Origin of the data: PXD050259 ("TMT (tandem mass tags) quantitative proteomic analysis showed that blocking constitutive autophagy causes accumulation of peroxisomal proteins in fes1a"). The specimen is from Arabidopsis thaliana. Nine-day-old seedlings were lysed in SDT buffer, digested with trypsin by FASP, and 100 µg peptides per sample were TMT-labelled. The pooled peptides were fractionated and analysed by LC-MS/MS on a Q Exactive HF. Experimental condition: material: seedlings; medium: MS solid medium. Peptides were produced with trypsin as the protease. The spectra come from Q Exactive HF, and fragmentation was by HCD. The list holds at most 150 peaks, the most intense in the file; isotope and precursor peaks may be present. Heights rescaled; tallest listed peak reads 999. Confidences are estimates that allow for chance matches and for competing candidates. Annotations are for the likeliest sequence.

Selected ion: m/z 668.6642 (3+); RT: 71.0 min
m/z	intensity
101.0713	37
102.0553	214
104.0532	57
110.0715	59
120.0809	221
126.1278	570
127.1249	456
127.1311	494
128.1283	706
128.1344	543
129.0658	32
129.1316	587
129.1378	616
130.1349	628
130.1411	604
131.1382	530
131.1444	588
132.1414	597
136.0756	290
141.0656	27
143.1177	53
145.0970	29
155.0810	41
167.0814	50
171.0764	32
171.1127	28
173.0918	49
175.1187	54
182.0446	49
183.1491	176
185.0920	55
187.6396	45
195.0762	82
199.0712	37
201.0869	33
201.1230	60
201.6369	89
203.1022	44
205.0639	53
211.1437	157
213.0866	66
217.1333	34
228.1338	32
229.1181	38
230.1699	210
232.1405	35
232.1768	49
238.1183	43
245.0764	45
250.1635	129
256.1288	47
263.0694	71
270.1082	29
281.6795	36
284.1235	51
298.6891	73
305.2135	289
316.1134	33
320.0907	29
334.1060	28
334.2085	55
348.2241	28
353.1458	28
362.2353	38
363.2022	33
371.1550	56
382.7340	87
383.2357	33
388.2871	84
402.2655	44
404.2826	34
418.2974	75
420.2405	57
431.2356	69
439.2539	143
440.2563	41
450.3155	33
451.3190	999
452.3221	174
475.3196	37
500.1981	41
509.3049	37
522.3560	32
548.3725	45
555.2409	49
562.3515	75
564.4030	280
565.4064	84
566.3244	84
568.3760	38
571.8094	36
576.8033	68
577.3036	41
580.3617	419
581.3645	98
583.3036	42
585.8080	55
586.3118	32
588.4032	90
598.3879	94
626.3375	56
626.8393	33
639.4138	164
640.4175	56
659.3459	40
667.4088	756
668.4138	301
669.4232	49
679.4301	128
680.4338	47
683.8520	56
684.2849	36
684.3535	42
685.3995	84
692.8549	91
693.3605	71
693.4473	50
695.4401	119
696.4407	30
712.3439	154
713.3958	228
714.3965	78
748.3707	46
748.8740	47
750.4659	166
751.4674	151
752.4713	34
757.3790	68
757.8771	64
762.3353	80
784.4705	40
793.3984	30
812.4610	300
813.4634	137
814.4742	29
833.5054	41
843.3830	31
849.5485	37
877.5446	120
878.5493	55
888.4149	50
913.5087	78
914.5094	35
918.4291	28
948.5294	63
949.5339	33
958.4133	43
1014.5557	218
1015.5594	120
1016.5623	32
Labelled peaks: 451.3190: y1, 598.3879: y2, 695.4401: y3, 348.2241: y3²⁺, 420.2405: b1, 583.3036: b2, 712.3439: b3, 843.3830: b4, 958.4133: b5, 102.0553: E immonium, 104.0532: M immonium, 120.0809: F immonium, 136.0756: Y immonium, 305.2135: cleaved tag, 126.1278: reporter ion, 127.1249: reporter ion, 127.1311: reporter ion, 128.1283: reporter ion, 128.1344: reporter ion, 129.1316: reporter ion, 129.1378: reporter ion, 130.1349: reporter ion, 130.1411: reporter ion, 131.1382: reporter ion, 131.1444: reporter ion, 132.1414: reporter ion, 452.3221: y1 iso1, 696.4407: y3 iso1
Rank 1: [+304.2071]-DYEMDTSYPFK[+304.2071]
Probability correct: 0.90
Precursor mass error: -6.8 ppm
Intensity explained: 51%
Backbone bonds with an ion: 8 of 10
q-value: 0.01
Observed mass: 2002.971 Da
Stretches of unproven order: T6-Y8